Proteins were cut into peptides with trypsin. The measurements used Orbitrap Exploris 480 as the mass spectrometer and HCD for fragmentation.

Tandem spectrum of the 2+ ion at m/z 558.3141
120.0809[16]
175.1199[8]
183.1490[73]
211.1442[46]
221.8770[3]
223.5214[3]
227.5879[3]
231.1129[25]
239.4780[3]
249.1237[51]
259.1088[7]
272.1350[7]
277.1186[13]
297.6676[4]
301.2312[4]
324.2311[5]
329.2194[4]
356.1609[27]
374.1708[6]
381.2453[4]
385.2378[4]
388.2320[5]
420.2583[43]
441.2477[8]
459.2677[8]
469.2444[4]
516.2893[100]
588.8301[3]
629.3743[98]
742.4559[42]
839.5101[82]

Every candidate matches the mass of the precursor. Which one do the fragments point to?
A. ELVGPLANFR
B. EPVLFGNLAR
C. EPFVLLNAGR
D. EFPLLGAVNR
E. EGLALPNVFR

D. Number of matched b and y ions: 1 for A, 1 for B, 3 for C, 10 for D and 1 for E.

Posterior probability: 99%
Fragment assignments:
175.1199,y1
388.2320,y3
459.2677,y4
516.2893,y5
629.3743,y6
742.4559,y7
839.5101,y8
420.2583,y8^2
277.1186,b2
374.1708,b3
272.1350,y2-NH3
259.1088,b2-H2O
356.1609,b3-H2O
469.2444,b4-H2O
249.1237,a2
183.1490,internal-PL-CO
211.1442,internal-PL
324.2311,internal-PLL
120.0809,immonium F